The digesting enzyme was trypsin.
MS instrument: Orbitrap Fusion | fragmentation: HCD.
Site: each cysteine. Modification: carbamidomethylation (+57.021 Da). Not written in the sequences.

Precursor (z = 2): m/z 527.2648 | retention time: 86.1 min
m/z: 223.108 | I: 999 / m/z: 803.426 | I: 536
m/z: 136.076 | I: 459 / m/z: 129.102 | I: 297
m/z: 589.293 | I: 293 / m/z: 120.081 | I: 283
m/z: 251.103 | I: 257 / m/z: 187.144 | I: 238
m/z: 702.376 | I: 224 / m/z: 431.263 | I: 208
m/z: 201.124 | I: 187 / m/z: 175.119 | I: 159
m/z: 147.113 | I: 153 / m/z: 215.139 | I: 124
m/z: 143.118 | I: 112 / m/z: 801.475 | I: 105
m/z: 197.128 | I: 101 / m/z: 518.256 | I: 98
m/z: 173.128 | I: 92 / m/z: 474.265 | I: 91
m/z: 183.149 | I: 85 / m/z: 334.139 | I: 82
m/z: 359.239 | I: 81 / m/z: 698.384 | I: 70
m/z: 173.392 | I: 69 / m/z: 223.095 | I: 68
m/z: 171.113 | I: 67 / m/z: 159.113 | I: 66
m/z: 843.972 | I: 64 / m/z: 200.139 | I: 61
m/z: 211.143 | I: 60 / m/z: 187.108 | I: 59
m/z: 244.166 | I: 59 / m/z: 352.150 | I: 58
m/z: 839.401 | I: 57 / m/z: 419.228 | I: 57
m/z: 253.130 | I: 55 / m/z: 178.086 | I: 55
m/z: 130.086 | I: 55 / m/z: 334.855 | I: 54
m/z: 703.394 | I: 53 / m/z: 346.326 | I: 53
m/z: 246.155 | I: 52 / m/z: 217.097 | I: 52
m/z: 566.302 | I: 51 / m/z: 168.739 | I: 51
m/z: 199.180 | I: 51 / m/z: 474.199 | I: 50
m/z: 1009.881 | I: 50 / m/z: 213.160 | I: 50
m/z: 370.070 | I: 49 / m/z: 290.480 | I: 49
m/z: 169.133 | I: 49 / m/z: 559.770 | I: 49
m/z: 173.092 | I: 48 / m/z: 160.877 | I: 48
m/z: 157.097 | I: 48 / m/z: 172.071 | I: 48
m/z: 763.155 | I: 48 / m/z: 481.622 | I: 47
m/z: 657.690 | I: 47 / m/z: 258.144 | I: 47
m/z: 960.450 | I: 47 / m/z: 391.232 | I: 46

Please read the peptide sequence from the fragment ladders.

The precursor appears at m/z 527.2648 with charge 2+; its neutral mass is 1052.515 Da.

Take water plus a proton (19.018) as the start and read the y series from the C-terminus:
y1 175.119: +156.101 = R
y2 246.155: +71.036 = A
y3 359.239: +113.084 = L/I
y4 474.265: +115.026 = D
y5 589.293: +115.028 = D
y6 702.376: +113.083 = L/I
y7 803.426: +101.050 = T
Going from the last y ion to the whole peptide (MH+): 250.10 = possibly S + Y (order not shown)

The b ions, taken from the N-terminus, build up from a proton (1.007):
b2 251.103: +250.096 = possibly S + Y (order not shown)
b3 352.150: +101.047 = T

What the steps support is [gap 250.096]TLDDLAR; they leave the rest open. L is written for L/I.

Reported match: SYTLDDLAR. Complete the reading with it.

250.096 = SY (calculated 250.095)
Total: 1052.514 Da calculated, 1052.515 Da from the precursor.

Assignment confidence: almost certain, 99%
Matched peaks:
- 175.12: y_1
- 246.16: y_2
- 359.24: y_3
- 474.27: y_4
- 589.29: y_5
- 702.38: y_6
- 803.43: y_7
- 251.10: b_2
- 352.15: b_3
- 334.14: b_3-H2O
- 223.11: a_2
- 518.26: precursor-H2O^2
- 187.14: internal-TL-CO
- 197.13: internal-TL-H2O
- 215.14: internal-TL
- 136.08: imm(Y)